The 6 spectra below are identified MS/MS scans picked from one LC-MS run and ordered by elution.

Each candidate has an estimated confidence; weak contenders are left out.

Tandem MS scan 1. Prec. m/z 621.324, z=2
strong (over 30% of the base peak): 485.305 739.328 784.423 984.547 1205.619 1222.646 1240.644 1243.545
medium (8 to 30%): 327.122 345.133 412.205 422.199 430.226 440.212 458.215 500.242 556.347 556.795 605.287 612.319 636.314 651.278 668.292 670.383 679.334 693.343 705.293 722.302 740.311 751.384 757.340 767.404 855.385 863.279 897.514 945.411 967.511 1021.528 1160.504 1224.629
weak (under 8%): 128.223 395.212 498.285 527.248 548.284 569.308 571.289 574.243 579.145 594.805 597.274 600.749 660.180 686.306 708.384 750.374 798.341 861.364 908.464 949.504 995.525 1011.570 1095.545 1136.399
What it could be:
#1 EGASLNNAPIQK, probability 99%
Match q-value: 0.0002
Labelled peaks:
327.122 b4-18
345.133 b4
430.226 a5
440.212 b5-18
458.215 b5
485.305 y4
548.284 y11-17^2
556.347 y5
556.795 y11^2
612.319 precursor-18^2
668.292 b7-18
670.383 y6
686.306 b7
739.328 b8-18
740.311 b8-17
757.340 b8
767.404 y7-17
784.423 y7
897.514 y8
967.511 y9-17
984.547 y9
1095.545 b11

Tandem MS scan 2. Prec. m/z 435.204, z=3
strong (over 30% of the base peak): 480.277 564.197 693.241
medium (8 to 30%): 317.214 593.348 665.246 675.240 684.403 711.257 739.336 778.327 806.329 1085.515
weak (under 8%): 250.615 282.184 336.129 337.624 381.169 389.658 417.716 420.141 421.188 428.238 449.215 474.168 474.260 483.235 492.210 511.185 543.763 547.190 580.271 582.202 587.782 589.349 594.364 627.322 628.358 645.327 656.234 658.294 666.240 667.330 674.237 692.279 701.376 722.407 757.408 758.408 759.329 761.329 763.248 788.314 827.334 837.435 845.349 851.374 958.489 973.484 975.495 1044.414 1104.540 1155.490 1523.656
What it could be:
#1 EAEHDEIYGIK, probability 99%
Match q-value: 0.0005
Labelled peaks:
317.214 y3
480.277 y4
543.763 y9-17^2
564.197 b5-18
582.202 b5
587.782 y10^2
693.241 b6-18
711.257 b6
722.407 y6
806.329 b7-18
837.435 y7
1044.414 b9
1085.515 y9-18

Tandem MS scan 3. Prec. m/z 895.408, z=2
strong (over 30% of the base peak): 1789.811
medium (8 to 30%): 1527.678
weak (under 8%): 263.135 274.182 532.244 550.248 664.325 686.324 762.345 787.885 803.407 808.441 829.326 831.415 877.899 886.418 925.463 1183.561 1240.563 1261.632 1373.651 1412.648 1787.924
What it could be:
#1 YVDATGEEENLGEHVK, probability 90%
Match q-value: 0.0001
Labelled peaks:
263.135 b2
550.248 b5
925.463 y8
1183.561 y10
1240.563 y11
1412.648 y13
1527.678 y14
1789.811 precursor

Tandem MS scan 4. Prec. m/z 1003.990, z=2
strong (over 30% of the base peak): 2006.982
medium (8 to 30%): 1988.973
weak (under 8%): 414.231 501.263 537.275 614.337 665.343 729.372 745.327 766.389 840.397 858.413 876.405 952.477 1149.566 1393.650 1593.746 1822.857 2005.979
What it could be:
#1 ALASASLDEPTGQTQTTTSK, probability 90%
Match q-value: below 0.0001
Labelled peaks:
414.231 b5
501.263 b6
665.343 y6
729.372 b8
766.389 y7
840.397 b9-18
858.413 b9
876.405 y17^2
1149.566 y11
1593.746 y15
1822.857 y18
2006.982 precursor

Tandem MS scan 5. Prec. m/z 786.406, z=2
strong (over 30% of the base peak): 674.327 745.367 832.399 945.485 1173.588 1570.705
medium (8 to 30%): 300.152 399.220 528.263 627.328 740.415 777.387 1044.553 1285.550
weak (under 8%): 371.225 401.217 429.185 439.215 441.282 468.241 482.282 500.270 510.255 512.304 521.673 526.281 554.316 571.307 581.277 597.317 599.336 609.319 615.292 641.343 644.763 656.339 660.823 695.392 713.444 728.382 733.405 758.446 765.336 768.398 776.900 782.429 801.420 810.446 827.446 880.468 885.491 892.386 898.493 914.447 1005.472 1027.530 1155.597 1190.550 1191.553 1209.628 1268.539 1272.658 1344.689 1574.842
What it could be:
#1 VEAVEVLSAPDVSEK, probability 99%
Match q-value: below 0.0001
Labelled peaks:
300.152 b3
371.225 a4
399.220 b4
500.270 a5
510.255 b5-18
528.263 b5
599.336 a6
609.319 b6-18
627.328 b6
674.327 y6
740.415 b7
745.367 y7
827.446 b8
832.399 y8
880.468 b9-18
898.493 b9
945.485 y9
1027.530 y10-17
1044.553 y10
1155.597 y11-18
1173.588 y11
1209.628 b12
1272.658 y12

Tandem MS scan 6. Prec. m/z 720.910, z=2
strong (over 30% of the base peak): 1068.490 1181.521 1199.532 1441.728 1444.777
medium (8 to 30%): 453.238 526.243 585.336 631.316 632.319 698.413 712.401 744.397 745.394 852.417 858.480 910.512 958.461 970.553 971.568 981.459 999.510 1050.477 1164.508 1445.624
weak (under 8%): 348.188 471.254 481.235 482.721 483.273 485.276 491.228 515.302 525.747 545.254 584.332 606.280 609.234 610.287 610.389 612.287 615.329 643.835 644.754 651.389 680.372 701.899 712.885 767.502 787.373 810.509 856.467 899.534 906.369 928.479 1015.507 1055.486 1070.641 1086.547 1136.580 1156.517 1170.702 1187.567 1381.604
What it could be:
#1 AGAATVLLLNEVNR, probability 90%
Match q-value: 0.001
Labelled peaks:
453.238 b6-18
471.254 b6
584.332 b7
631.316 y5
712.401 precursor-17^2
744.397 y6
810.509 b9
970.553 y8
1170.702 y10

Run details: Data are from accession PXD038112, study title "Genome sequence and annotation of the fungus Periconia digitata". Sample from Periconia digitata. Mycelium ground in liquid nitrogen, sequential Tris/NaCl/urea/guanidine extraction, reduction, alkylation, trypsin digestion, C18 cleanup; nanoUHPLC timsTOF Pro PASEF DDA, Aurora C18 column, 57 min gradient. The sample: strain: Y3 (CNCM I-4278); material: mycelium. Proteolysis: trypsin. MS instrument: timsTOF Pro.